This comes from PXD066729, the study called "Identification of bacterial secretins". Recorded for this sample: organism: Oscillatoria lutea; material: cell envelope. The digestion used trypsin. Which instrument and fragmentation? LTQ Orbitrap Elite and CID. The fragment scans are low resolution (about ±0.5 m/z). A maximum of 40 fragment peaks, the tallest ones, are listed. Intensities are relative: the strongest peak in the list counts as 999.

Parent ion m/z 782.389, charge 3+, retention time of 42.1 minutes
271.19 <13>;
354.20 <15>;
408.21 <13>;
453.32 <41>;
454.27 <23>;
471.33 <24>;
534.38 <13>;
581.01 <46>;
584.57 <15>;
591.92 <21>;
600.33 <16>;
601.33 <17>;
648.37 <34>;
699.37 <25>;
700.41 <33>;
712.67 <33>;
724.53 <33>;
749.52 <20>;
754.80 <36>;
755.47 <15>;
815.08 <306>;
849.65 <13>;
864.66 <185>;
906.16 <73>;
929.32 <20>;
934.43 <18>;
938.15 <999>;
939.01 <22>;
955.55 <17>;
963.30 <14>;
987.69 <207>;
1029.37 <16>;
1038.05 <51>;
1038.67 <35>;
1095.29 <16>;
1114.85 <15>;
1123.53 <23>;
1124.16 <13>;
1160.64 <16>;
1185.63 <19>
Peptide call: VGNTVFVGFELPESAQNIVM[Oxidation]R, carrying a sodium ion in place of a proton (+21.982 Da) at an undetermined site (prob. 0.90)
From protein: Bifunctional pilus assembly protein PilQ/type II secretion pathway protein D (pilQ, A0A5M3T0T7)
Location: 318-338
Observed mass: 2344.145 Da
Matched peaks: y_5 = 648.37, y_10 = 1160.64, y_10^2 = 581.01, y_14^2 = 815.08, y_15^2 = 864.66, y_16^2 = 938.15, y_17^2 = 987.69, y_18^2 = 1038.05, y_20^2 = 1123.53, b_5 = 471.33, b_11 = 1185.63, b_5-H2O = 453.32, b_7-H2O = 699.37, b_7-NH3 = 700.41